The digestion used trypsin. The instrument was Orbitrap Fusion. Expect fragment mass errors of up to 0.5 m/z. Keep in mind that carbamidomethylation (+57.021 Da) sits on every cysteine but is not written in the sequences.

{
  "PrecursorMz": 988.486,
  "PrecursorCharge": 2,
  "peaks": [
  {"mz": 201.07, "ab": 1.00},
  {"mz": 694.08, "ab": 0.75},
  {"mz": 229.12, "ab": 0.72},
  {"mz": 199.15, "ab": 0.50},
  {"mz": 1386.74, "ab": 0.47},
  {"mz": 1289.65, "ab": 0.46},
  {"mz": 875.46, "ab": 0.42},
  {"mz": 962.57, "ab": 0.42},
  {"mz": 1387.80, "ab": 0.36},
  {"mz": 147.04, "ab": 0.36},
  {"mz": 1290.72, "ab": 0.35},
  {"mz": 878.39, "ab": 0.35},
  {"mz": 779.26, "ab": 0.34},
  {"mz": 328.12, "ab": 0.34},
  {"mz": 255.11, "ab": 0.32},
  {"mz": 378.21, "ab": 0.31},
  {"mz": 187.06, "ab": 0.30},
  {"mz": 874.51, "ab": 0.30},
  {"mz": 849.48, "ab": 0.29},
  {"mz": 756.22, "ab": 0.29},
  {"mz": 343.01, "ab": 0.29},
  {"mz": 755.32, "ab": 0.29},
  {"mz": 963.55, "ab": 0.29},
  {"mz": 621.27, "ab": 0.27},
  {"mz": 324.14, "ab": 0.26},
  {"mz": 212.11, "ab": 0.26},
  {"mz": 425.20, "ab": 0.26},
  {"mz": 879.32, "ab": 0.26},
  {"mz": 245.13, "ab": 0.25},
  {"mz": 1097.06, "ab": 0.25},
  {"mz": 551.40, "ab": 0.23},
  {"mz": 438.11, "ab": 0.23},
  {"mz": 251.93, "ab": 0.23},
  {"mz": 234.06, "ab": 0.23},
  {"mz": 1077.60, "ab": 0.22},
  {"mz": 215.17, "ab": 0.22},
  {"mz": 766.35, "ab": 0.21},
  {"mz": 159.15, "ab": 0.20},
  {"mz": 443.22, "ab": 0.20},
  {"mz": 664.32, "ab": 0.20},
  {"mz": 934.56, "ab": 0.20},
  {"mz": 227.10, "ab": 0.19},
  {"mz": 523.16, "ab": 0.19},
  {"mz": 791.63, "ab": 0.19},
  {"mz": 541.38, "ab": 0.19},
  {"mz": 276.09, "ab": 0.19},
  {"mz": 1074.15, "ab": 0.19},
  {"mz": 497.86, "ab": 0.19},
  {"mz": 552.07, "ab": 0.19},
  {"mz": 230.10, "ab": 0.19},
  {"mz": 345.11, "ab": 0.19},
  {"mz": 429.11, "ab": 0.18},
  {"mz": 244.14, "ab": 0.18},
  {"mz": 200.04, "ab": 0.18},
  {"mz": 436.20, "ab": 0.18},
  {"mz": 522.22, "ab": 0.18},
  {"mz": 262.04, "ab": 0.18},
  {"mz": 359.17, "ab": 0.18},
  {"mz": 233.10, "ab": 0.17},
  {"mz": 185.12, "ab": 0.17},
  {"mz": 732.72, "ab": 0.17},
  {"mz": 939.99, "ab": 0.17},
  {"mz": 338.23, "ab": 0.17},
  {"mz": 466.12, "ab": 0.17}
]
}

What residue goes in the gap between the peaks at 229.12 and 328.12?
The match is valine (V): gap 99.00, residue mass 99.07.

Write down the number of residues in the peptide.
Length: 17 residues.

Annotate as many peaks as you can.
359.17 = y3 | 522.22 = y4 | 621.27 = y5 | 849.48 = y7 | 962.57 = y8 | 1077.60 = y9 | 1289.65 = y11 | 1386.74 = y12 | 694.08 = y12 2+ | 874.51 = y15 2+ | 229.12 = b2 | 328.12 = b3 | 443.22 = b4 | 255.11 = y2-NH3 | 212.11 = b2-NH3 | 425.20 = b4-H2O | 766.35 = b7-H2O | 201.07 = a2 | 963.55 = y8 13C | 1290.72 = y11 13C | 1387.80 = y12 13C

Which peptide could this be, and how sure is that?
1. DLVDFPPDDIEVVYSPR (prob. 0.99)